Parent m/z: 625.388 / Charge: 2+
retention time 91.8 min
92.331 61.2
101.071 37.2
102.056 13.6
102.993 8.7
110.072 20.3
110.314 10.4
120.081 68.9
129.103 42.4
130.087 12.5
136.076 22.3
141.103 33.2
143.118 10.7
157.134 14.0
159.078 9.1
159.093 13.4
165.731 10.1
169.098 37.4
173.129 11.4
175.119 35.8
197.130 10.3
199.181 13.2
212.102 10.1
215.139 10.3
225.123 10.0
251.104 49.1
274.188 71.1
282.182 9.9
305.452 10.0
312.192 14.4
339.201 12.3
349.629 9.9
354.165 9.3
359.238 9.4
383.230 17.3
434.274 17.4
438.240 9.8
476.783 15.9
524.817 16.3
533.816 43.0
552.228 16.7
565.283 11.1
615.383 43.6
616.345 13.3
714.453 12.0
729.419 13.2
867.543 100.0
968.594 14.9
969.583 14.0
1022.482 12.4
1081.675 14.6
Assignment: APLTPQLLLQR
Probability: 90%
Chemical formula: C57H100N16O15
Monoisotopic mass: 1248.7554 Da
Backbone bonds with an ion: 4 of 10
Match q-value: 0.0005
Source protein: Leucine-rich repeat and WD repeat-containing protein 1 (LRWD1, Q8BUI3)
Protein's organism: Mus musculus
Observed mass: 1248.761 Da
Labelled peaks:
| m/z | ion |
|---|---|
| 867.543 | y7 |
| 169.098 | b2 |
| 101.071 | Q immonium |
| 175.119 | y1 |
| 141.103 | a2 |
| 434.274 | y7^2+ |
| 383.230 | b4 |
| 968.594 | y8 |
| 1081.675 | y9 |
| 312.192 | internal-PLT |
| 339.201 | internal-PQL |
| 282.182 | b3 |

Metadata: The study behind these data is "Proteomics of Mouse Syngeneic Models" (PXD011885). The sample under study is from Mus musculus. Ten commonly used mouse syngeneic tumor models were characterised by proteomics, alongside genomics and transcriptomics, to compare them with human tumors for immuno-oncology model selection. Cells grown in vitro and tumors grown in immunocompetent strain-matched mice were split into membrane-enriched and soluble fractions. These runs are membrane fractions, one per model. Experimental condition: strain: A20; tumor type: B cell lymphoma; extract: membrane-enriched fraction. The protease here was trypsin. The instrument was Q Exactive, and the fragmentation method was HCD.